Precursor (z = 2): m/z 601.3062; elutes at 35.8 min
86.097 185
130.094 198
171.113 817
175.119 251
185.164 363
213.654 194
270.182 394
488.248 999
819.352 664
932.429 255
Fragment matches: {"86.10": "immonium L/I", "171.11": "b2", "175.12": "y1", "270.18": "b3", "488.25": "y4", "819.35": "y7", "932.43": "y8"}
Likeliest peptide: AVVIESDPESR 0.99
PTMs: none
Theoretical neutral mass: 1200.5986 Da
Precursor error: -0.7 ppm
Backbone bonds with an ion: 5 of 10
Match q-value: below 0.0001
Precursor neutral mass: 1200.598 Da
Residues whose order the peaks leave open: A1-V2, E5-D7, P8-S10

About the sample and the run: Source species: Microbacterium sp. Sample details: strain: Viu2A. The digest was prepared with trypsin. Run on Q Exactive HF.